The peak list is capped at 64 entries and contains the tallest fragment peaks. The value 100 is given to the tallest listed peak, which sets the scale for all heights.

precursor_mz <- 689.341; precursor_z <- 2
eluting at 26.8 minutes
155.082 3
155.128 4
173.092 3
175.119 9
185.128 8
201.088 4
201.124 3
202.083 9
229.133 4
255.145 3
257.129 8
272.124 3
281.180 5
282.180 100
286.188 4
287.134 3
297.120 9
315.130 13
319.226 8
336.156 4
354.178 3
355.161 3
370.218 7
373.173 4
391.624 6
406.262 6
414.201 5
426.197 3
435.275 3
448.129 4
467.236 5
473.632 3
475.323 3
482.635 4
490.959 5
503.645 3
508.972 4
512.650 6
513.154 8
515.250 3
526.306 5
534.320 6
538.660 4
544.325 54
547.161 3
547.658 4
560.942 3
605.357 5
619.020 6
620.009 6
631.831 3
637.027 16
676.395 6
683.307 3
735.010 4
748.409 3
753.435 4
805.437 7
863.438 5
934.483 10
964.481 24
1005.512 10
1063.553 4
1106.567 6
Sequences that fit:
1) GDVTAEEAAGASPAK(+4) 99%
PTMs: a SILAC label on K15
Calculated mass: 1376.6721 Da
Matched intensity: 16%
Bonds covered: 9 of 14
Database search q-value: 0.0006
Protein match: MARCKS-related protein (MARCKSL1, P49006)
Residues: 11-25
Species: Homo sapiens
Observed mass: 1376.667 Da
Residues the ladder does not order: G1-V3, G10-A11, P13-K15
Identified fragments: 272.124 (b3), 319.226 (y3), 355.161 (b4-H2O), 373.173 (b4), 406.262 (y4), 426.197 (b5-H2O), 534.320 (y6), 605.357 (y7), 676.395 (y8), 805.437 (y9), 934.483 (y10), 1005.512 (y11), 1106.567 (y12)

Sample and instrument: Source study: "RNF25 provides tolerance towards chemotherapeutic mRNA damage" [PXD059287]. The analysed material came from Homo sapiens. Sample conditions: strain: HAP1; material: cells; dose: 5 µM; time: 4 hours; extract: diGly (ubiquitin remnant) peptide enrichment. The digest was prepared with trypsin. Fragmentation: HCD; instrument: Q Exactive Plus.